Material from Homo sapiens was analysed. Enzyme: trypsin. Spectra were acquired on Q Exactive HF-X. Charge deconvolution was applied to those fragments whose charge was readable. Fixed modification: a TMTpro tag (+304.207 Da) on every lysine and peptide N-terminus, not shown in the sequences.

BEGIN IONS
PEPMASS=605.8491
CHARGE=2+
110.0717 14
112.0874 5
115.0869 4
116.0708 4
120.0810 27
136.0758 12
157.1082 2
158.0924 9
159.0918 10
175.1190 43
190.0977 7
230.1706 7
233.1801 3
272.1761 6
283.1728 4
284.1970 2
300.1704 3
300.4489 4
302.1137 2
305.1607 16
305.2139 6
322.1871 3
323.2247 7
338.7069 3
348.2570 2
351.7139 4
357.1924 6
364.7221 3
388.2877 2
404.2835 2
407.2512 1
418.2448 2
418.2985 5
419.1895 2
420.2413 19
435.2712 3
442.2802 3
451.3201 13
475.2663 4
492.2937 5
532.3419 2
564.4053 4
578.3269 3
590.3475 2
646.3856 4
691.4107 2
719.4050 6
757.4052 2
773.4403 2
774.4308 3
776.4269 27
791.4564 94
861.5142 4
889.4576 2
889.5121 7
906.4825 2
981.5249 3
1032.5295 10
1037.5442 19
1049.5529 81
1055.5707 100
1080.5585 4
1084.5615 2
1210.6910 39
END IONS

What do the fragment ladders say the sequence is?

The precursor's neutral mass is 1209.684 Da, given m/z 605.8491 and charge 2+.

y-ion ladder, read starting at the C-terminus, from H2O plus a proton (19.018):
y1 175.1190: +156.1012 = R
y2 322.1871: +147.0681 = F
y3 435.2712: +113.0841 = L/I
y4 492.2937: +57.0225 = G
y6 791.4564: +299.1627 = possibly L/I + W
Difference between MH+ and the last y ion: 419.23 = D with the terminal +304.21

b series | from N-terminus | start H+ (1.007):
b1 420.2413: +419.2340 = D with the terminal +304.21
b3 719.4050: +299.1637 = possibly L/I + W
b4 776.4269: +57.0219 = G
b5 889.5121: +113.0852 = L/I
Subtract the last b ion from the whole peptide (MH+, less water): 303.17 = possibly F + R

Result: D[299.1637 Da]GLFR, incomplete where a mass is shown. I and L are not distinguished.

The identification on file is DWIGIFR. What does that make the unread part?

The gap of 299.1637 is WI, calculated 299.163.
Whole peptide: calculated 1209.683 Da, measured 1209.684.

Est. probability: 95%
Annotated peaks: 112.0874 is immonium R-NH3; 120.0810 is immonium F; 157.1082 is y1-H2O; 158.0924 is y1-NH3; 159.0918 is immonium W; 175.1190 is y1; 272.1761 is internal WI-CO; 284.1970 is internal IGI; 300.1704 is internal WI; 305.1607 is y2-NH3; 305.2139 is intact tag; 322.1871 is y2; 357.1924 is internal WIG; 418.2448 is y3-NH3; 420.2413 is b1; 435.2712 is y3; 475.2663 is y4-NH3; 492.2937 is y4; 578.3269 is a2; 691.4107 is a3; 719.4050 is b3; 774.4308 is y6-NH3; 776.4269 is b4; 791.4564 is y6; 861.5142 is a5; 889.5121 is b5; 1210.6910 is precursor